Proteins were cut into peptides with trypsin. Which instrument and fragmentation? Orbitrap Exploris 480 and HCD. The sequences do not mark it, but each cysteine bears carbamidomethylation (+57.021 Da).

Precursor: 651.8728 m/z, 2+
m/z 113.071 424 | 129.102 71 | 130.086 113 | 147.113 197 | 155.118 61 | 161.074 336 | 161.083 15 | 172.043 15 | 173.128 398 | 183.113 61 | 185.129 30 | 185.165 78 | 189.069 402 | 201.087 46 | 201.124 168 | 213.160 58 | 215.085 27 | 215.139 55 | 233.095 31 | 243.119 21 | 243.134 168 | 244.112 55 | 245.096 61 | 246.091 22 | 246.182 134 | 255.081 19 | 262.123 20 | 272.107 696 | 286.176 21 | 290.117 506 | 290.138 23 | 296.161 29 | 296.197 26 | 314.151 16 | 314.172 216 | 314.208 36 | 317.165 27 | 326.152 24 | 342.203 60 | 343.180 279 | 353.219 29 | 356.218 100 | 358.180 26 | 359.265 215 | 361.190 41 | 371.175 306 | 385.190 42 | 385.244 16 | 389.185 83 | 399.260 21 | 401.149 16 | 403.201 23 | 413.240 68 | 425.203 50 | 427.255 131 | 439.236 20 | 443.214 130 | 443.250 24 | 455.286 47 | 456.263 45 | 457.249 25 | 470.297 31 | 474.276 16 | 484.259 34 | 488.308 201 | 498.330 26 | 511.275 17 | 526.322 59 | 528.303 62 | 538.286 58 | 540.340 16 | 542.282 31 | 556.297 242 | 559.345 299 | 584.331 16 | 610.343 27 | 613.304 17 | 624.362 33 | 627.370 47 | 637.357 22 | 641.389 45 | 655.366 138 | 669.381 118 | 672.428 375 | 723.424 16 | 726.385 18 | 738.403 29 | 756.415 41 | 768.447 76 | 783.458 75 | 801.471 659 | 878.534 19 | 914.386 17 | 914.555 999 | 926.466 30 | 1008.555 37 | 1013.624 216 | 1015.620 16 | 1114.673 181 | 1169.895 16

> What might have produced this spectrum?
GMTVLELAELVK
Reliability: firm, 99%

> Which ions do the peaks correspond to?
914.555 -> y8 | 272.107 -> b3-H2O | 801.471 -> y7 | 290.117 -> b3 | 189.069 -> b2 | 173.128 -> TV-CO internal | 672.428 -> y6 | 161.074 -> a2 | 371.175 -> b4-H2O | 559.345 -> y5 | 314.172 -> ELA internal | 1013.624 -> y9 | 359.265 -> y3 | 488.308 -> y4 | 147.113 -> y1 | 1114.673 -> y10 | 243.134 -> LE internal | 201.124 -> TV internal | 246.182 -> y2 | 427.255 -> LELA internal | 443.214 -> ELAE internal | 130.086 -> y1-NH3 | 356.218 -> LEL internal | 389.185 -> b4 | 185.165 -> VL-CO internal | 783.458 -> y7-H2O | 129.102 -> y1-H2O | 413.240 -> AELV internal | 183.113 -> TV-H2O internal | 342.203 -> VLE internal | 213.160 -> VL internal | 215.139 -> LE-CO internal | 455.286 -> VLEL internal | 201.087 -> AE internal | 361.190 -> a4 | 314.208 -> TVL internal | 484.259 -> b5-H2O | 470.297 -> y4-H2O | 233.095 -> MT internal | 185.129 -> LA internal | 926.466 -> b9-H2O | 296.161 -> ELA-H2O internal | 215.085 -> MT-H2O internal | 296.197 -> TVL-H2O internal | 443.250 -> TVLE internal | 262.123 -> a3 | 726.385 -> b7-H2O | 613.304 -> b6-H2O

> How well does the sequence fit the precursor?
The m/z calculates to 651.8705, so the error is +3.5 ppm.